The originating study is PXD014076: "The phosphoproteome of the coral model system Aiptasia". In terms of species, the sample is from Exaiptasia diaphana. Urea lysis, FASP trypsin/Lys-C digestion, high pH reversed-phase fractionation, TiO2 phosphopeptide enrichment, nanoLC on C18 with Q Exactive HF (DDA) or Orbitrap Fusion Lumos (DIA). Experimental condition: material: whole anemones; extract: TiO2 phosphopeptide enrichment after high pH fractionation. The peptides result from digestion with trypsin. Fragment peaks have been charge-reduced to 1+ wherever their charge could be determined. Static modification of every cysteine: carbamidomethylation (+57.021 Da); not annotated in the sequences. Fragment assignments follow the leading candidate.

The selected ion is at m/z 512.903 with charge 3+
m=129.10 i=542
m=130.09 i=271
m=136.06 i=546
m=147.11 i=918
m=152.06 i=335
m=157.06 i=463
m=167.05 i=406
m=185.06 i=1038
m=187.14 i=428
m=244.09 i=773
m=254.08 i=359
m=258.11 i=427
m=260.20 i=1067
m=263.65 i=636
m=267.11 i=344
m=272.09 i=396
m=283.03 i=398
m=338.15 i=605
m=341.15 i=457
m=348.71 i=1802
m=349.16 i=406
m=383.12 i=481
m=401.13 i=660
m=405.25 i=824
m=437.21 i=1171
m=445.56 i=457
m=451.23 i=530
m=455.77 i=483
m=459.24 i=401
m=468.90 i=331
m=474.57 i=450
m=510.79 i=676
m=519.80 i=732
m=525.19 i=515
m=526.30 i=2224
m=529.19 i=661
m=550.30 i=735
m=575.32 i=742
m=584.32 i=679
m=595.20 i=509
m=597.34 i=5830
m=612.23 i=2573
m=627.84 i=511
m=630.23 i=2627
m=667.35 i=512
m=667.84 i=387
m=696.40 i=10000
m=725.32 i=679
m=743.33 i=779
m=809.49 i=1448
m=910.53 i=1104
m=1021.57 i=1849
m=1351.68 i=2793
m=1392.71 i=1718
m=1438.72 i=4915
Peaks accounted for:
147.11 y1+
260.20 y2+
526.30 y4+
263.65 y4++
597.34 y5+
696.40 y6+
348.71 y6++
809.49 y7+
405.25 y7++
910.53 y8+
455.77 y8++
519.80 y9++
584.32 y10++
627.84 y11++
283.03 b2+
129.10 y1-H2O+
130.09 y1-NH3+
1021.57 y9-NH3+
510.79 y9-H2O++
575.32 y10-H2O++
185.06 b2-H3PO4+
272.09 b3-H3PO4+
401.13 b4-H3PO4+
529.19 b5-H3PO4+
630.23 b6-H3PO4+
743.33 b7-H3PO4+
258.11 int(EQ)
267.11 int(HE)
338.15 int(AHE)
437.21 int(VAHE)
451.23 int(AHEI)
Top hit: DS(ph)SEQTIVAHEIK
Match confidence: 0.99
Other candidates: none found
Molecular formula: C61H102N17O27P | Matched intensity: 66% | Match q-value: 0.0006 | Protein: Signal-induced proliferation-associated 1-like protein 3 (A0A913Y7G8) | Location: 1281-1293 | Observed mass: 1535.687 Da | Residues the ladder does not order: D1-S2, H10-E11